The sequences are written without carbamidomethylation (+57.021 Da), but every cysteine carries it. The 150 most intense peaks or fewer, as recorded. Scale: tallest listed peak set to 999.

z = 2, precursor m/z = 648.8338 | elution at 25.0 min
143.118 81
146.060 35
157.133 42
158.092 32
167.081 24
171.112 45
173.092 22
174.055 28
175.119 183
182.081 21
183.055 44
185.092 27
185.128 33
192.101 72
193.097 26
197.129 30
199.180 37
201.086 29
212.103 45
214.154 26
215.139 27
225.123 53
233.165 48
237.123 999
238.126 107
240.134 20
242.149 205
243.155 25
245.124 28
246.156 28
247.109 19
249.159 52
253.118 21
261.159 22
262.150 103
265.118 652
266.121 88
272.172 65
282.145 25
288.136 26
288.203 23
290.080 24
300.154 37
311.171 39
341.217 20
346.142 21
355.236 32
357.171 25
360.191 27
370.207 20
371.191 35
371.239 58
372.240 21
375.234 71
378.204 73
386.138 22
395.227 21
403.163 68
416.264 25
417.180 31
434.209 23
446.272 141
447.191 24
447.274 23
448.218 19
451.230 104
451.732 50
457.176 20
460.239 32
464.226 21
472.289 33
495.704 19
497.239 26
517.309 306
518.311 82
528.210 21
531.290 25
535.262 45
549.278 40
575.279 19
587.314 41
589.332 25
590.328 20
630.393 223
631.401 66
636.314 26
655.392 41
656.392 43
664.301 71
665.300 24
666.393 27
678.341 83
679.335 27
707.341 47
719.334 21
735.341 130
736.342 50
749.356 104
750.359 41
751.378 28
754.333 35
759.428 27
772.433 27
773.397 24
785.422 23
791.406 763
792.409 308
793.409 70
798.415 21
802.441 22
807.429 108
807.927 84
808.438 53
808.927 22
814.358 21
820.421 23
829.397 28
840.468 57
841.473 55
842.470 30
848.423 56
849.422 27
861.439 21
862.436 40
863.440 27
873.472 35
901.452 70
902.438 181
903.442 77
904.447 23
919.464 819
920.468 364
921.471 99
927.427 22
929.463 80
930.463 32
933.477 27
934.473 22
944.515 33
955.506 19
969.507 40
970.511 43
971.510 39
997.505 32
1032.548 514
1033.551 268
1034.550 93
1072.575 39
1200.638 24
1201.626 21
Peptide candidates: {"TYIQ[Deamidated]CIAAISR": 0.99}
Modifications: deamidation on Q4
Calculated mass: 1295.6544 Da
Share of listed intensity explained: 54%
Protein match: Cullin-associated NEDD8-dissociated protein 1 (CAND1, Q86VP6)
Location: 233-243
Species: Homo sapiens
Measured neutral mass: 1295.653 Da
Identified fragments:
157.133 → internal IA-CO
158.092 → y1-NH3
175.119 → y1
185.128 → internal IA
237.123 → a2
238.126 → a2 M+1
245.124 → y2-NH3
247.109 → b2-H2O
262.150 → y2
265.118 → b2
266.121 → b2 M+1
290.080 → internal Q[Deamidated]C
360.191 → b3-H2O
375.234 → y3
378.204 → b3
403.163 → internal IQ[Deamidated]C
446.272 → y4
447.274 → y4 M+1
451.230 → y8-H2O++
451.732 → y8-H2O++ M+1
460.239 → y8++
517.309 → y5
518.311 → y5 M+1
630.393 → y6
631.401 → y6 M+1
773.397 → y7-NH3
901.452 → y8-H2O
902.438 → y8-NH3
903.442 → y8-NH3 M+1
904.447 → y8-NH3 M+2
919.464 → y8
920.468 → y8 M+1
921.471 → y8 M+2
1032.548 → y9
1033.551 → y9 M+1
1034.550 → y9 M+2

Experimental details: The sample was prepared from Homo sapiens. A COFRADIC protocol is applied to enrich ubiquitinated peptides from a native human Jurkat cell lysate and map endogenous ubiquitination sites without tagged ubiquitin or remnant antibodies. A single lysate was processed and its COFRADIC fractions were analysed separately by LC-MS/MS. The sample: run type: fraction series; strain: Jurkat; material: cell lysate; extract: ubiquitinated peptides (COFRADIC enrichment); method: Q Exactive. The peptides come from proteins digested with trypsin. Peptides were fragmented with HCD.